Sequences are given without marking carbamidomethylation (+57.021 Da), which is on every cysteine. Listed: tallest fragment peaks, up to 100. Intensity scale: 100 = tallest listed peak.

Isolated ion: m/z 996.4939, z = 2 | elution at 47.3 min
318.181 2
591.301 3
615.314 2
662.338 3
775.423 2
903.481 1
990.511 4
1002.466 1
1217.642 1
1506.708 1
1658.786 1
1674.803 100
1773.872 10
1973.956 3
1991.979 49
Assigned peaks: 591.301 = y5; 662.338 = y6 +A; 775.423 = y7 +L; 903.481 = y8 +Q; 990.511 = y9 +S; 1217.642 = y11 +NL; 1506.708 = y13 +EC; 1674.803 = y15 +PA; 1773.872 = y16 +V; 318.181 = b3 +FAV; 615.314 = b6 +PAE; 1002.466 = b9 +CNL; 1991.979 = prec
ID: FAVPAECNLSQLATDEVK (very strong, 99%)
Chemical formula: C86H138N22O30S
Monoisotopic mass: 1990.9670 Da
Mass error: +3.1 ppm
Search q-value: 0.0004
Protein: T9SS C-terminal target domain-containing protein (D1632_13320, A0A3M7L755)
Residues: 765-782
Measured neutral mass: 1990.973 Da

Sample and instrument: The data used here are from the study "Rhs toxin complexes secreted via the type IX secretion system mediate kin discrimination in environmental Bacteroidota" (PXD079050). Derived from Chryseobacterium nematophagum. Conditions of this sample: material: culture supernatant (secreted proteins); genotype: wild type; time: overnight culture; extract: TCA precipitation. Digest: trypsin. The data come from timsTOF HT.